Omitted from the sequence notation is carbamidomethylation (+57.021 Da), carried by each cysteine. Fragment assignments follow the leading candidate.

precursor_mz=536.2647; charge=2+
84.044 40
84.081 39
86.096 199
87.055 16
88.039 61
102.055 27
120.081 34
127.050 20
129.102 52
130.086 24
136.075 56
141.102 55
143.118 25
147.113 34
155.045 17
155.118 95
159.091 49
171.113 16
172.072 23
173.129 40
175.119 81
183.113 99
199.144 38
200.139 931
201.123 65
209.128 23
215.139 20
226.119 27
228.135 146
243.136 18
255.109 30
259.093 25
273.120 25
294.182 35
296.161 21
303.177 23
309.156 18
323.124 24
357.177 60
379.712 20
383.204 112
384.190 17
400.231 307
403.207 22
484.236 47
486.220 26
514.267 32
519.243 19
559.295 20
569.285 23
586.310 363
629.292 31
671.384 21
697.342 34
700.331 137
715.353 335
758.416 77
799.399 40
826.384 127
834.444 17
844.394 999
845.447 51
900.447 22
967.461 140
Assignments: 175.12 (y1 +R) | 303.18 (y2 +Q) | 400.23 (y3 +P) | 586.31 (y4 +W) | 715.35 (y5 +E) | 844.39 (y6 +E) | 228.14 (b2 +NI) | 357.18 (b3 +E) | 486.22 (b4 +E) | 383.20 (y3-17) | 569.29 (y4-17) | 697.34 (y5-18) | 826.38 (y6-18) | 87.06 (a1) | 200.14 (a2) | 215.14 (int(IE-28)) | 226.12 (int(PQ)) | 243.14 (int(IE)) | 259.09 (int(EE)) | 84.04 (E-18 immonium) | 86.10 (L/I immonium) | 102.06 (E immonium) | 159.09 (W immonium)
Potential peptides: {"NIEEWPQR": "very strong, 99%"}
Error: +0.3 ppm | Intensity explained: 70% | Backbone bonds with an ion: 6 of 7 | Order not fixed by the main ion series: N1-I2

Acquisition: The analysed material came from Lathyrus oleraceus. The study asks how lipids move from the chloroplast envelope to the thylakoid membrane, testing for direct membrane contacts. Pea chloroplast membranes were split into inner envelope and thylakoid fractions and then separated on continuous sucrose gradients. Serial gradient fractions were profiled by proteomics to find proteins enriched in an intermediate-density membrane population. Sample details: material: chloroplast membrane fraction; extract: sucrose gradient membrane fraction, in-gel tryptic digest. The protease here was trypsin. MS instrument: Orbitrap Eclipse.